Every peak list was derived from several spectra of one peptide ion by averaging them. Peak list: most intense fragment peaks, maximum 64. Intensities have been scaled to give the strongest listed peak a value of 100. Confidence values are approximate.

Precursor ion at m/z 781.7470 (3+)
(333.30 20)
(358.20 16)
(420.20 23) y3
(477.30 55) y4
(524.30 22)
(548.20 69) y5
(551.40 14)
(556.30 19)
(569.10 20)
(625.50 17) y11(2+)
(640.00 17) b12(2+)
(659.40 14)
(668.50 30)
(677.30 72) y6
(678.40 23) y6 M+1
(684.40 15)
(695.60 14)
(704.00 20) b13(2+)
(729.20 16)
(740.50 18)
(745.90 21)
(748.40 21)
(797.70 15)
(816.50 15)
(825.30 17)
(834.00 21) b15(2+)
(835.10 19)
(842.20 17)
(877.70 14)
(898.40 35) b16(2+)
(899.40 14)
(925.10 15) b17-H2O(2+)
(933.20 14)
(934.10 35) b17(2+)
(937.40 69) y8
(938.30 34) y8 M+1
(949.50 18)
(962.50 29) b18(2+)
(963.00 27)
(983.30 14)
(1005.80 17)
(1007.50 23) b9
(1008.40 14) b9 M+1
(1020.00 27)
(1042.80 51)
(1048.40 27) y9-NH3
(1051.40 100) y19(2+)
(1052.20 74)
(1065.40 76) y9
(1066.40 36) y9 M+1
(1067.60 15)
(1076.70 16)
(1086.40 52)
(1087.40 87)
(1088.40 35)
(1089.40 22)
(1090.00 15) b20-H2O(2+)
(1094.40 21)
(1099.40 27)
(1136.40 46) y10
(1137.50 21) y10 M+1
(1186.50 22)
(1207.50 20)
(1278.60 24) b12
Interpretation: LKPELSEPLSLAQM[Oxidation]LEAGSWK, 0.99
Modified residues: oxidation on M14 | Elemental formula: C105H171N25O33S | Explained intensity: 50% | Bond coverage: 10 of 20 | Taxon: Schizosaccharomyces pombe | Residues whose order the peaks leave open: L1-K2, P3-L9, M14-L15, S19-K21

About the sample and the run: Organism: Schizosaccharomyces pombe. For these spectra the fragmentation method was CID. MS2 resolution: low (0.5 m/z tolerance).